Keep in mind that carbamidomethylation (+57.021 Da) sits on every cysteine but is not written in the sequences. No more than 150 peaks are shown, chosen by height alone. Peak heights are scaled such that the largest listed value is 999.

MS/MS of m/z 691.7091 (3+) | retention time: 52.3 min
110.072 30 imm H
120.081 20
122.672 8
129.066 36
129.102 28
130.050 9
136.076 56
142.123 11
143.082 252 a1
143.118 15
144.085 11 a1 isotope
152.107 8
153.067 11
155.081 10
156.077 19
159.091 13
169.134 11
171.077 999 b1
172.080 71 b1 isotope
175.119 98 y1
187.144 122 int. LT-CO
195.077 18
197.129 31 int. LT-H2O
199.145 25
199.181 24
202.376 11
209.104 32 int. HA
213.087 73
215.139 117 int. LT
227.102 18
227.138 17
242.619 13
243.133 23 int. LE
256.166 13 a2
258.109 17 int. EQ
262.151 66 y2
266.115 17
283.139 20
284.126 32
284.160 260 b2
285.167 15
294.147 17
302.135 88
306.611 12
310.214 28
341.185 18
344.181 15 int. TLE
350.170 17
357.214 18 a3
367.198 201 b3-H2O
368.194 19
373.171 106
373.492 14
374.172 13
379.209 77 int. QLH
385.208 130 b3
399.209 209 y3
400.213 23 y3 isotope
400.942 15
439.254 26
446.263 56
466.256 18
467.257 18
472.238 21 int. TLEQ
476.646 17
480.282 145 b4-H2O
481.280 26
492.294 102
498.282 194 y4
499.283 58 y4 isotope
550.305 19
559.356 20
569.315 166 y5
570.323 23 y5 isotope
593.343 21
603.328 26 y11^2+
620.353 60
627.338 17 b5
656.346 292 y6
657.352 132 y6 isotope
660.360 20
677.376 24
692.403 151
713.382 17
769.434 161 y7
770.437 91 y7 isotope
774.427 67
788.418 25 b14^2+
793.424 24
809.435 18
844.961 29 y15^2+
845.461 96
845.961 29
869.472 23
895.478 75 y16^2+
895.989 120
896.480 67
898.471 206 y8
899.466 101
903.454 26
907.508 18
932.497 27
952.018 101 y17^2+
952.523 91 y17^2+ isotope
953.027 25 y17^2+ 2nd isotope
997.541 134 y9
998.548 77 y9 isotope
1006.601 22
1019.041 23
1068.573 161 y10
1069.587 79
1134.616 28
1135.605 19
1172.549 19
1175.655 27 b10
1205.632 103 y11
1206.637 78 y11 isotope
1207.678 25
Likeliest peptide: (ac)-QLTLEQLHAVEISAVHSR, confident
Modifications: acetylation on the N-terminus; Precursor error: +1.9 ppm; Explained intensity: 70%; Cleavages seen: 15 of 17; Organism: Homo sapiens; Neutral mass: 2072.105 Da; Stretches of unproven order: L4-E5, Q6-L7

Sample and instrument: Sample source (organism): Homo sapiens. Proteins were subjected to digestion with trypsin. Fragmented using HCD.